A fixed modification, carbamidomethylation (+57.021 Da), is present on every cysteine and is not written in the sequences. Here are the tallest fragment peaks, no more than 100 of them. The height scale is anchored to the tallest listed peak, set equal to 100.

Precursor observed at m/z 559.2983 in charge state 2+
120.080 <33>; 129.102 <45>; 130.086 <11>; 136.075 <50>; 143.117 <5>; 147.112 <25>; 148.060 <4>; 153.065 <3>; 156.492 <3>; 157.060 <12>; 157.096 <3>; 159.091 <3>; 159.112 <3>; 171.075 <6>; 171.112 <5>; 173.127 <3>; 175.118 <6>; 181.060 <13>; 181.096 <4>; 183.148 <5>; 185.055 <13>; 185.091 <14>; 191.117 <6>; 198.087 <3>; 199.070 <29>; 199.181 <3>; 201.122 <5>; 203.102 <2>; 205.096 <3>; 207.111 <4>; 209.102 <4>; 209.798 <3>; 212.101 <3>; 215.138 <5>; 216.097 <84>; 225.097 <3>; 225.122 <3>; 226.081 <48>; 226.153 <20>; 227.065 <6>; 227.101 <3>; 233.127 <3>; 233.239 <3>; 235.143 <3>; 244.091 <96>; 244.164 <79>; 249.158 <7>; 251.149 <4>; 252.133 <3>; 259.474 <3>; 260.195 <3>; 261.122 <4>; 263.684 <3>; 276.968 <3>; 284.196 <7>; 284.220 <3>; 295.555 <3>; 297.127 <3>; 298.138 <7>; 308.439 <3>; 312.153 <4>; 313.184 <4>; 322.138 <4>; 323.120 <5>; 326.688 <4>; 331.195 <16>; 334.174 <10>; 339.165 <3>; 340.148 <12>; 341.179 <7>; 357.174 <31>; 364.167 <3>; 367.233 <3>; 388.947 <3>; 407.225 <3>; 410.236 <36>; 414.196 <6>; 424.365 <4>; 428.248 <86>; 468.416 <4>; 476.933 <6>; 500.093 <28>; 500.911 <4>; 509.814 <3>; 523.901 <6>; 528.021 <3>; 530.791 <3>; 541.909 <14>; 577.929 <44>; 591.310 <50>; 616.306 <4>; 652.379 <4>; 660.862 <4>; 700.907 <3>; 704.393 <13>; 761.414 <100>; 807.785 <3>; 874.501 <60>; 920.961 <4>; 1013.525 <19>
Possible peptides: {"NELGIYPSPK": "confident"}
Modifications: none
Chemical formula: C51H80N12O16
Monoisotopic mass: 1116.5815 Da
Explained intensity: 68%
Bond coverage: 8 of 9
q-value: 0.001
Source protein: Dolichyl-diphosphooligosaccharide--protein glycosyltransferase subunit WBP1 (WBP1, P33767)
Protein positions: 127-136
Protein's organism: Saccharomyces cerevisiae
Peptide ends: one end was not made by the enzyme
Stretches of unproven order: N1-E2
Peak identities:
y1-18 129.10
y1-17 130.09
imm. Y 136.08
LG-28 internal 143.12
y1 147.11
PS-28 internal 157.10
LG internal 171.11
PS internal 185.09
a2 216.10
b2-18 226.08
y2-18 226.15
b2-17 227.07
YP-28 internal 233.13
b2 244.09
y2 244.16
YP internal 261.12
LGI internal 284.20
y3-18 313.18
y3 331.20
GIY internal 334.17
b3-18 339.17
b3-17 340.15
b3 357.17
y4-18 410.24
b4 414.20
y4 428.25
y5 591.31
y6 704.39
y7 761.41
y8 874.50

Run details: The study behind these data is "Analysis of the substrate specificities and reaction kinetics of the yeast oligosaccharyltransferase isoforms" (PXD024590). Sample: Saccharomyces cerevisiae. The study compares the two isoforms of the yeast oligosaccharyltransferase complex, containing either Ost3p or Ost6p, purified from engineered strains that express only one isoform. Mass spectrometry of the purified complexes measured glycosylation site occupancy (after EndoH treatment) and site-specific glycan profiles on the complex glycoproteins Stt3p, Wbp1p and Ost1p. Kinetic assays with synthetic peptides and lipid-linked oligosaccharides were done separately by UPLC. Recorded for this sample: strain: BY4742 derivative; material: purified oligosaccharyltransferase complex; genotype: OST3 complex only (ost6 deletion, OST3 overexpression, OST4-1D4 tag); extract: tryptic peptides, EndoH deglycosylated. Protease used: trypsin. Mass spectrometer: Q Exactive. Fragmentation method: HCD.